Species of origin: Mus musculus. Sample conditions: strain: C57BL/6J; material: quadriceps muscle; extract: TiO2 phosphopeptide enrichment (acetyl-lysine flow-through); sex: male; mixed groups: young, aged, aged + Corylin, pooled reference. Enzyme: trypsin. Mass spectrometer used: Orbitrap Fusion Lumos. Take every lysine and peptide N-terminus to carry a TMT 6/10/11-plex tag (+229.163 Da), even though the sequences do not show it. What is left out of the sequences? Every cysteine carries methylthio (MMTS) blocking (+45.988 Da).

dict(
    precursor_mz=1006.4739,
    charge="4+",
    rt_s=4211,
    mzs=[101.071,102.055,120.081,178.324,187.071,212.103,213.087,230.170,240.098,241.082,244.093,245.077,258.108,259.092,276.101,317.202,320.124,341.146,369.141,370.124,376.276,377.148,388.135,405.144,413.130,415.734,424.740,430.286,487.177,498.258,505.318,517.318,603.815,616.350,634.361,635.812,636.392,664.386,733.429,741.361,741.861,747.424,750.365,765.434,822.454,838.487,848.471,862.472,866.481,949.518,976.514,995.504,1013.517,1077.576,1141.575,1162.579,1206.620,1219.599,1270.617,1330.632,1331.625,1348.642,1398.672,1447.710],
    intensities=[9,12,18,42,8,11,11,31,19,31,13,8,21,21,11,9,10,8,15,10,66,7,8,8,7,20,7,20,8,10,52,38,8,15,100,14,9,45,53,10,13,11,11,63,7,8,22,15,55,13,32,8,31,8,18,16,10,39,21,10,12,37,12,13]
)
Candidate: SLSFTTM[+15.9949]QEQTFGDEEEEQLVEGGENEVEEK
ID confidence: very strong
Mods: oxidation on M7
Molecular formula: C164[13C]8H266N38[15N]2O68S
Explained intensity: 84%
Bonds covered: 20 of 30
Protein: Vezatin (Vezt, Q3ZK22)
Location: 750-780
Species: Mus musculus
Measured neutral mass: 4021.866 Da
Annotated peaks: y(3) (634.361) | y(1) (376.276) | b(5) (765.434) | b(6) (866.481) | y(4) (733.429) | y(2) (505.318) | b(4) (664.386) | y(9) (1219.599) | b(3) (517.318) | y(10) (1348.642) | y(6) (976.514) | internal-EE-H2O (241.082) | b(7) (1013.517) | cleaved tag (230.170) | b(6)-H2O (848.471) | internal-QE (258.108) | b(9) (1270.617) | internal-EE (259.092) | b(2) (430.286) | internal-QE-H2O (240.098) | b(8) (1141.575) | imm(F) (120.081) | y(8) (1162.579) | y(3)-H2O (616.350) | y(5) (862.472) | internal-EN (244.093) | y(11) (1447.710) | b(7)-CH4SO (949.518) | b(10) (1398.672) | y(10)-NH3 (1331.625) | imm(E) (102.055) | internal-M[+15.9949]Q (276.101) | b(5)-H2O (747.424) | internal-EEE-H2O (370.124) | b(9)-CH4SO (1206.620) | y(10)-H2O (1330.632) | internal-FGD (320.124) | imm(Q) (101.071) | a(4) (636.392) | b(1) (317.202) | a(6) (838.487) | internal-EEE (388.135) | internal-DE (245.077) | b(7)-H2O (995.504) | b(8)-CH4SO (1077.576) | internal-M[+15.9949]QE (405.144) | internal-EG (187.071) | internal-TM[+15.9949]Q (377.148)